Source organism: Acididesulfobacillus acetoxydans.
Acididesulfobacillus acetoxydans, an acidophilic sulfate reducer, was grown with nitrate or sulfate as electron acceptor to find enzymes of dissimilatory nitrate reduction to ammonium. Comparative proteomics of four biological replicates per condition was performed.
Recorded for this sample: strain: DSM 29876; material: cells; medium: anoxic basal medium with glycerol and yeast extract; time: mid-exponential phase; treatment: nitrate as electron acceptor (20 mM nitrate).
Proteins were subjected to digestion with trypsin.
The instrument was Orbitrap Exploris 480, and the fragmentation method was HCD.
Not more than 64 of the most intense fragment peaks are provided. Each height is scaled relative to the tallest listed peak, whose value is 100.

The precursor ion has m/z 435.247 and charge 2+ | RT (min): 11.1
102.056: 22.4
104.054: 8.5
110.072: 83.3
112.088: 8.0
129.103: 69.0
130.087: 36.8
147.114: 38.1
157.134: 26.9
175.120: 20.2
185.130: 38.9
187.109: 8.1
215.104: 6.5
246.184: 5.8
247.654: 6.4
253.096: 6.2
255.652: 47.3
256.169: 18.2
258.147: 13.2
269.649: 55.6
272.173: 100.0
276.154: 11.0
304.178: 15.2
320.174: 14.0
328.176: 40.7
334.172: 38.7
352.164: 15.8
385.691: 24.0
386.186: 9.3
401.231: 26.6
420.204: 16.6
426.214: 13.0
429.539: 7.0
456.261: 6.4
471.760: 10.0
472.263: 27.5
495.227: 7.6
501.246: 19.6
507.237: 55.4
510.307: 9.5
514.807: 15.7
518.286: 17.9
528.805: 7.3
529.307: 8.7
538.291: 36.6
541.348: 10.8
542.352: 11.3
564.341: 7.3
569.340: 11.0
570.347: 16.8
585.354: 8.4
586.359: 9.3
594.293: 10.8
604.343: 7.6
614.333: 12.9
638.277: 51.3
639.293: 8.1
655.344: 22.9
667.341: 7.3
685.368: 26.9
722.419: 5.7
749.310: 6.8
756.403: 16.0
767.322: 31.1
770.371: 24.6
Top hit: IAALGGDPR [high, 99%]
Mods: none | Elemental formula: C37H64N12O12 | Share of listed intensity explained: 22% | Bonds covered: 6 of 8 | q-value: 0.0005 | Source protein: AIR synthase related protein, C-terminal domain (DEACI_1918, A0A8S0WNE0) | Taxon: Acididesulfobacillus acetoxydans | Residues whose order the peaks leave open: G5-D7
Fragment annotation: 175.120 y1 | 272.173 y2 | 501.246 y5 | 614.333 y6 | 685.368 y7 | 756.403 y8 | 185.130 b2 | 256.169 b3 | 426.214 y4-H2O | 157.134 a2 | 112.088 Imm-R-NH3
Probable second peptide in the scan: RFPHEMSGGMR [z=3] - 304.178 b2 | 401.231 b3 | 420.204 y4 | 507.237 y5 | 538.291 b4 | 638.277 y6 | 767.322 y7